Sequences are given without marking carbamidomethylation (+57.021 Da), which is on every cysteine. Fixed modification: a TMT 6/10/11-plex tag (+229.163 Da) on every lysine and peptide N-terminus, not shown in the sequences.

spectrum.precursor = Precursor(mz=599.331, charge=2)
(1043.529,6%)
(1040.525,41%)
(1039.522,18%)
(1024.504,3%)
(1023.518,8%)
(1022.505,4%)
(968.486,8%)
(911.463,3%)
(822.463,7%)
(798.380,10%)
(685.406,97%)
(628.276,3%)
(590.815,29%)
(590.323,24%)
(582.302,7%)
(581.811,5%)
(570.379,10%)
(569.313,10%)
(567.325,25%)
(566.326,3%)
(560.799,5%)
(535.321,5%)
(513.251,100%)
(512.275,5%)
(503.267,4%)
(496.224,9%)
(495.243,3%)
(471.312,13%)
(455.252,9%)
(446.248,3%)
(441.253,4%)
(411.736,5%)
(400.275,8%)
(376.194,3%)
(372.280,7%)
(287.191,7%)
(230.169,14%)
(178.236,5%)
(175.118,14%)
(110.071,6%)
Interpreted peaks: y1 +R = 175.118, y3 +SN = 376.194, y4 +H = 513.251, y5 +D = 628.276, y7 +AV = 798.380, y8 +L = 911.463, b1 +G = 287.191, b2 +L = 400.275, b3 +A = 471.312, b4 +V = 570.379, b5 +D = 685.406, b6 +H = 822.463, b6++ = 411.736, b7++ +S = 455.252, b8++ +N = 512.275, y4-H2O = 495.243, y4-NH3 = 496.224, b7-H2O++ = 446.248, b8-H2O++ = 503.267, a2 = 372.280, prec-H2O++ = 590.323, prec-NH3++ = 590.815, imm H = 110.071, tag ion = 230.169
Peptide: GLAVDHSNR
Estimated confidence: confident
Not ruled out: n/a
Mods: only the fixed ones | Calculated monoisotopic mass: 1196.6465 Da | Intensity explained: 72% | Cleavages seen: 8 of 8 | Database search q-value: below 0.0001 | Order taken from the database: none

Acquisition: The sample originates from Felis catus. Cleavage enzyme: trypsin. Mass spectrometer: Orbitrap Fusion Lumos.